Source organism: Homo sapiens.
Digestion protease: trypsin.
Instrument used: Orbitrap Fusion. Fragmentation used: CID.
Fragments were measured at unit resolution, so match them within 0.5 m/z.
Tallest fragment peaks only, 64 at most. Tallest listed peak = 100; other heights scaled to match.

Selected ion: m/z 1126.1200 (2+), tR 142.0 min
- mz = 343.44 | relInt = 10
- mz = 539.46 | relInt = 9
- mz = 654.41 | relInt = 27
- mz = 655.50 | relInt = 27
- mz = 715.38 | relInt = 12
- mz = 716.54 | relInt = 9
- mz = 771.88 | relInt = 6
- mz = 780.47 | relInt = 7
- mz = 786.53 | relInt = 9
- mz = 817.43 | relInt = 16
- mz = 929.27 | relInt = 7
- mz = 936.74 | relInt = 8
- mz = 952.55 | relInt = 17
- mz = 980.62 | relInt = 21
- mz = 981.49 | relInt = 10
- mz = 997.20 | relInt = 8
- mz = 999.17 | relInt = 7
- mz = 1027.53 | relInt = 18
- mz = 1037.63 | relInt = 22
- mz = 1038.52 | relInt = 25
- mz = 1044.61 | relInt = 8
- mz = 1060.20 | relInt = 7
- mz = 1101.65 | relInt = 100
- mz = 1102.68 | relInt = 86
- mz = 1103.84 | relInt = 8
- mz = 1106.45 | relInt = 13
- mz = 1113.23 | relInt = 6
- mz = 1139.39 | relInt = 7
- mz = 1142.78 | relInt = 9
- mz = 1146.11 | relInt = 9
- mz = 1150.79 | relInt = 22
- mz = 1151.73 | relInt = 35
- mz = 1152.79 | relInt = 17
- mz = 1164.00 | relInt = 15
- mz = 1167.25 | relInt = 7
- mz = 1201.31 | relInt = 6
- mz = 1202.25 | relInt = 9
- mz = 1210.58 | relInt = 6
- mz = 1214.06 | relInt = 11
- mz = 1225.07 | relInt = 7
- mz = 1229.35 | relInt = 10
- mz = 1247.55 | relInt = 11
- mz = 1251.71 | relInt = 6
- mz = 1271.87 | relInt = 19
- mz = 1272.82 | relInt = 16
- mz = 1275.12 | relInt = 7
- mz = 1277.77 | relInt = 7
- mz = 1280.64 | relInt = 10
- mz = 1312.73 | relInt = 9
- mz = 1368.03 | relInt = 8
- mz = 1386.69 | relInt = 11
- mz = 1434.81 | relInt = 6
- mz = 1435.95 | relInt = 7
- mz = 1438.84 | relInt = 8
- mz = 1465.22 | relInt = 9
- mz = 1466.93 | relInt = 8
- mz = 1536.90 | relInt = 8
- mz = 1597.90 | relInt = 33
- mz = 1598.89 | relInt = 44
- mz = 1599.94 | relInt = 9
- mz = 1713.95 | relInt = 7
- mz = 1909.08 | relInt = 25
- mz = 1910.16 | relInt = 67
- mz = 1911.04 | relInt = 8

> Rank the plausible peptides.
* [+229.1629]-LPVDYYGIPFAAPTALASR (confidence 0.99)

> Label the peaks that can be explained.
* 343.44 = b1
* 539.46 = b3
* 654.41 = b4
* 715.38 = y7
* 786.53 = y8
* 817.43 = b5
* 952.55 = a6
* 980.62 = b6
* 981.49 = b6 M+1
* 1037.63 = b7
* 1101.65 = y11
* 1102.68 = y11 M+1
* 1150.79 = b8
* 1247.55 = b9
* 1271.87 = y13
* 1272.82 = y13 M+1
* 1434.81 = y14
* 1536.90 = b12
* 1597.90 = y15
* 1909.08 = y18

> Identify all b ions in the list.
b1, b3, b4, b5, b6, b7, b8, b9 and b12.

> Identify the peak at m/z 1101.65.
m/z 1101.65 is y11: the last 11 residues (PFAAPTALASR), charge 1+.

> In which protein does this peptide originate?
Ubiquitin-associated protein 2 (UBAP2, Q5T6F2), residues 835 to 853.

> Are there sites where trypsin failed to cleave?
None were missed.